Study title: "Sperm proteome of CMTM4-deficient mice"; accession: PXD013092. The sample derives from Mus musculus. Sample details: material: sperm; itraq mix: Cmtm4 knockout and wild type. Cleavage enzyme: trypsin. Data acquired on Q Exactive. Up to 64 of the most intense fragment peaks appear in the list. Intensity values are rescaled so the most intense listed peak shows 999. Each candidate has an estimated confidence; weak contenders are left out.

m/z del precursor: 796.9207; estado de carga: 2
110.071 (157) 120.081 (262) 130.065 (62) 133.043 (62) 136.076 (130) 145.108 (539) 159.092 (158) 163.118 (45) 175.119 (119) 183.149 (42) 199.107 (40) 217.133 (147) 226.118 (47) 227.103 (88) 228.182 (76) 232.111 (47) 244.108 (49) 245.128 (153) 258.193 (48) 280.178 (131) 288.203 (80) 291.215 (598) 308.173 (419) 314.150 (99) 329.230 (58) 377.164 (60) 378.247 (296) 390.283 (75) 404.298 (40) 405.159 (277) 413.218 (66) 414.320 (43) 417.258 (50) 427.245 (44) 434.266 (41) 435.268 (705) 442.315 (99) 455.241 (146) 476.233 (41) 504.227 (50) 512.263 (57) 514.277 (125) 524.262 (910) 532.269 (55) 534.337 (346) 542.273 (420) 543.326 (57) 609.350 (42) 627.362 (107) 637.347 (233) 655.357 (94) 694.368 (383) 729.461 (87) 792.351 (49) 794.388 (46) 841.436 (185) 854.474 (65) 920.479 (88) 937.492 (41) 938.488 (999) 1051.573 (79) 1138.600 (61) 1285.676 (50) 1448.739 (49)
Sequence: [+144.1021]-YFSLPFC[+57.0215]VGSK[+144.1021], probability 0.99
Modified residues: an iTRAQ 4-plex tag on the N-terminus, carbamidomethylation on C7 and an iTRAQ 4-plex tag on K11 | Calculated mass: 1591.8312 Da | Precursor error: -2.7 ppm | Matched intensity: 78% | Cleavages seen: 10 of 10 | Organism: Mus musculus | Residues whose order the peaks leave open: none
Fragment assignments:
ion	m/z
y1	291.215
y2	378.247
y3	435.268
y4	534.337
y5	694.368
y6	841.436
y7	938.488
y8	1051.573
y9	1138.600
y10	1285.676
b1	308.173
b2	455.241
b3	542.273
b4	655.357
y3-H2O	417.258
y7-H2O	920.479
b3-H2O	524.262
b4-H2O	637.347
a1	280.178
a2	427.245
a3	514.277
a4	627.362
internal PF-CO	217.133
internal PF	245.128
internal PFC[+57.0215]	405.159
internal PFC[+57.0215]V	504.227
imm F	120.081
imm C(cam)	133.043
imm Y	136.076
whole tag	145.108